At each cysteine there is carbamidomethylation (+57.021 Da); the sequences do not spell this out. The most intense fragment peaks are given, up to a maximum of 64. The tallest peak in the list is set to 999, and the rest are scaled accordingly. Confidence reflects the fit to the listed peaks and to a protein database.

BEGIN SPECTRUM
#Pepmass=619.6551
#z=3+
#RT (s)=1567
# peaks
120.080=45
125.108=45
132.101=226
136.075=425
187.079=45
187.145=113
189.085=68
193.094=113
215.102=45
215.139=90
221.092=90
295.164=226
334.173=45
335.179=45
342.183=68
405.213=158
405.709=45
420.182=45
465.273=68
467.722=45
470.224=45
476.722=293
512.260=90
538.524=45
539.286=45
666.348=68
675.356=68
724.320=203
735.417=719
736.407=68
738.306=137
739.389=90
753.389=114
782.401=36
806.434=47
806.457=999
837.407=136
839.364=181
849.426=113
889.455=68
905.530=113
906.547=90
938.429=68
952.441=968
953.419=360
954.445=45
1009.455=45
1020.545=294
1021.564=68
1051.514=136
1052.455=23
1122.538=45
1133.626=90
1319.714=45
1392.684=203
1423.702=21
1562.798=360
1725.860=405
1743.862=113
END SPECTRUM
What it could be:
#1 LTADHDALDVANRIGYI 99%
Mods: none | Calculated mass: 1855.9428 Da | Cleavages seen: 12 of 16 | Neutral mass: 1855.943 Da | Order not shown by the fragments: A3-H5, D6-A7, N12-R13
Peak identities:
y1: 132.101
y2: 295.164
y4: 465.273
y6: 735.417
y7: 806.457
y8: 905.530
y9: 1020.545
y10: 1133.626
y12: 1319.714
y16: 1743.862
b2: 215.139
b7: 724.320
b8: 837.407
b9: 952.441
b9 2+: 476.722
b10: 1051.514
b11: 1122.538
b13: 1392.684
b14 2+: 753.389
b15: 1562.798
b16: 1725.860
b9-H2O 2+: 467.722
a2: 187.145
internal DV: 215.102
internal GY: 221.092
immonium Y: 136.075

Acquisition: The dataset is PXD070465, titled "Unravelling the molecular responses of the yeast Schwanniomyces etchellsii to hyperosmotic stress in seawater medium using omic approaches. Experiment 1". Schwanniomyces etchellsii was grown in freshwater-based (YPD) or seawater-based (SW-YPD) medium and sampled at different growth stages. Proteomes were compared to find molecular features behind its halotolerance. Sample details: organism: Schwanniomyces etchellsii; strain: CECT 11406; material: yeast cells. Proteolysis was carried out with trypsin. Spectra were acquired on TripleTOF 6600+.